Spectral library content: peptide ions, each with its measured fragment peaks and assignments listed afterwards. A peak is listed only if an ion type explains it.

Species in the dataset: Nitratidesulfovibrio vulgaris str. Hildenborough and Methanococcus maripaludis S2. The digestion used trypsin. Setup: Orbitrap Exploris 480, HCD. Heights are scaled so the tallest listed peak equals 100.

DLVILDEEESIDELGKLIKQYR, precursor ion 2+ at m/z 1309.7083
<peaks>
201.125=14 = a2+
229.118=41 = b2+
328.188=100 = b3+
338.185=12 = y2+
441.273=70 = b4+
466.243=21 = y3+
554.356=18 = b5+
594.340=45 = y4+
669.378=11 = b6+
707.422=26 = y5+
798.427=11 = b7+
820.507=33 = y6+
927.479=16 = b8+
966.519=10 = y16-H2O++
975.517=39 = y16++
976.020=54 = y16++ isotope
1005.620=40 = y8+
1089.562=14 = y18++
1118.714=21 = y9+
1143.545=10 = b10+
1146.121=26 = y19++
1195.640=14 = y20++
1238.629=10 = b11-H2O+
1247.746=37 = y10+
1300.706=29 = precursor-H2O++
1301.196=67 = precursor-NH3++
1362.761=37 = y11+
1475.875=11 = y12+
1562.904=28 = y13+
1691.934=10 = y14+
2065.075=12 = y17+
</peaks>
Probability: 99%

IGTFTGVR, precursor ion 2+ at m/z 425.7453
<peaks>
120.081=3 = F immonium
143.118=4 = a2+
159.077=2 = internal GT
171.114=14 = b2+
175.119=5 = y1+
221.129=9 = internal TF-CO
231.113=1 = internal TF-H2O
244.167=2 = a3+
249.125=3 = internal TF
254.150=2 = b3-H2O+
272.161=4 = b3+
290.167=2 = y5++
314.182=2 = y3-NH3+
331.210=10 = y3+
331.686=13 = y6-H2O++
360.197=25 = y7-H2O++
414.244=1 = y4-H2O+
415.230=3 = y4-NH3+
416.739=8 = precursor-H2O++
432.258=35 = y4+
561.320=2 = y5-H2O+
579.327=29 = y5+
662.362=2 = y6-H2O+
680.375=32 = y6+
719.386=28 = y7-H2O+
737.397=100 = y7+
</peaks>
Probability: 99%

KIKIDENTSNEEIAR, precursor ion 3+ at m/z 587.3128
<peaks>
102.055=11 = E immonium
175.119=15 = y1+
216.099=5 = internal NT
242.187=11 = b2+
244.094=5 = internal EN
245.077=4 = internal DE
246.156=21 = y2+
359.241=33 = y3+
412.731=9 = b7-NH3++
421.243=6 = b7++
462.762=12 = b8-H2O++
463.257=13 = b8-NH3++
470.274=6 = y4-H2O+
471.767=7 = b8++
483.367=5 = b4+
488.284=53 = y4+
506.278=9 = b9-H2O++
563.796=5 = b10-NH3++
572.304=5 = b10++
581.639=16 = precursor-NH3+++
598.393=9 = b5+
599.313=11 = y5-H2O+
600.304=5 = y5-NH3+
617.327=58 = y5+
713.364=8 = y6-H2O+
714.344=15 = y6-NH3+
727.436=12 = b6+
731.369=100 = y6+
750.868=5 = y13-H2O++
751.369=7 = y13-NH3++
759.875=9 = y13++
800.390=6 = y7-H2O+
801.375=14 = y7-NH3+
816.420=6 = y14++
818.402=75 = y7+
824.454=5 = b7-NH3+
841.480=19 = b7+
919.451=20 = y8+
942.527=7 = b8+
1029.558=6 = b9+
1033.492=5 = y9+
</peaks>
Probability: 99%

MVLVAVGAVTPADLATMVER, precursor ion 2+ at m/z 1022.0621
<peaks>
102.055=7 = E immonium
104.053=7 = M immonium
169.099=8 = internal PA
175.120=21 = y1+
185.130=7 = internal LA
185.166=10 = internal VL-CO
201.125=9 = internal VT
203.123=14 = a2+
213.161=9 = internal VL
228.136=7 = internal AVG
231.117=39 = b2+
284.200=12 = internal LVA
299.175=7 = internal AVGA
344.203=54 = b3+
383.266=23 = internal VLVA
443.272=25 = b4+
486.314=12 = a5+
514.310=61 = b5+
613.380=9 = b6+
670.392=11 = b7+
741.442=29 = b8+
819.444=30 = y7+
840.503=7 = b9+
1005.500=7 = y9+
1013.548=13 = precursor-NH3++
1102.563=96 = y10+
1203.611=90 = y11+
1302.673=48 = y12+
1373.705=35 = y13+
1430.743=100 = y14+
1529.802=23 = y15+
1600.863=20 = y16+
1601.857=22 = y16+ isotope
</peaks>
Probability: 99%